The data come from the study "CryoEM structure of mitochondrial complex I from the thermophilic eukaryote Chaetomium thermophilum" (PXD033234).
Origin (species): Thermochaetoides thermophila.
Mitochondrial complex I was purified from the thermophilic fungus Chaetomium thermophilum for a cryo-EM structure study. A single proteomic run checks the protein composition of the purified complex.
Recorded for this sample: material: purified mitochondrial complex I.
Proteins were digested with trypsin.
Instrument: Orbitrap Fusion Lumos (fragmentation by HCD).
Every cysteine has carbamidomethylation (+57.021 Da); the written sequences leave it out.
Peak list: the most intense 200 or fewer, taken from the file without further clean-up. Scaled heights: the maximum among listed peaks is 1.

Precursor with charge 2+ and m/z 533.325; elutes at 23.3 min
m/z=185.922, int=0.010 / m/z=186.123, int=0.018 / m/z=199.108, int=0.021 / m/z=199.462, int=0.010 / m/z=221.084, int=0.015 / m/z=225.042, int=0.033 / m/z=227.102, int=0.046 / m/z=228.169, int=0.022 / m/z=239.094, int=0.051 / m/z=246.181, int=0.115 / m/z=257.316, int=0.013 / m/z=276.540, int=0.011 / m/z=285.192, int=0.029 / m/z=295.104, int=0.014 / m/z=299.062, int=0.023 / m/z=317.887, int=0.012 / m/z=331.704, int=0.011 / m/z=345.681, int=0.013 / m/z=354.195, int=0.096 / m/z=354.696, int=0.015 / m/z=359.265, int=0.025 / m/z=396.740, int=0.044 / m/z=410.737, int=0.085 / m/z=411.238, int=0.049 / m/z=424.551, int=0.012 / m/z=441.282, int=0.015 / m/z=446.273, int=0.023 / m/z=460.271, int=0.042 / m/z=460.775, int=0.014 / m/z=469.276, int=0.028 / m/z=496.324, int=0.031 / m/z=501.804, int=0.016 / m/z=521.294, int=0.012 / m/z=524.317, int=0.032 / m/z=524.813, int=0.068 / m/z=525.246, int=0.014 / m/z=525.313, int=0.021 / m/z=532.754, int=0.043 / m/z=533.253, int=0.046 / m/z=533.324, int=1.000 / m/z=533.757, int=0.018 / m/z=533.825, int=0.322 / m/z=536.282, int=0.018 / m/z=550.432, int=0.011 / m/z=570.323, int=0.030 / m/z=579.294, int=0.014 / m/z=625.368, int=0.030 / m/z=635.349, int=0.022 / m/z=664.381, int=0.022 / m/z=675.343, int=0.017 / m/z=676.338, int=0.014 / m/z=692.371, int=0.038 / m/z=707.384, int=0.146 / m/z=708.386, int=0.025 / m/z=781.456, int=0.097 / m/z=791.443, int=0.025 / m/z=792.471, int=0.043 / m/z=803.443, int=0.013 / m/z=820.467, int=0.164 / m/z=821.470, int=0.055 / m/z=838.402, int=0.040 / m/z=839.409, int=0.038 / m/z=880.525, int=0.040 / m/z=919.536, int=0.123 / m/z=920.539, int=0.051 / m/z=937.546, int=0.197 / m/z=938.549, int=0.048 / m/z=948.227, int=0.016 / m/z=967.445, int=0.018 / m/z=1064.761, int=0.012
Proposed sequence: KGVGVEHIVK
Posterior probability: 99%
Modified residues: none | Intensity explained: 79% | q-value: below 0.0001 | Taxon: Chaetomium thermophilum
Interpreted peaks: 533.32 [precursor²⁺], 533.83 [precursor²⁺ isotope], 937.55 [y_9], 820.47 [b_8], 707.38 [b_7], 919.54 [b_9], 246.18 [y_2], 781.46 [y_7], 354.20 [b_7²⁺], 410.74 [b_8²⁺], 524.81 [precursor-NH3²⁺], 821.47 [b_8 isotope], 920.54 [b_9 isotope], 411.24 [b_8²⁺ isotope], 938.55 [y_9 isotope], 792.47 [a_8], 460.27 [b_9²⁺], 880.53 [y_8], 524.32 [precursor-H2O²⁺], 496.32 [y_4], 570.32 [b_6], 625.37 [y_5], 285.19 [b_3], 469.28 [y_9²⁺], 708.39 [b_7 isotope], 359.27 [y_3], 228.17 [y_2-H2O], 525.31 [precursor-NH3²⁺ isotope], 186.12 [b_2], 354.70 [b_7²⁺ isotope], 441.28 [b_5], 460.78 [b_9²⁺ isotope], 345.68 [b_7-NH3²⁺], 803.44 [b_8-NH3]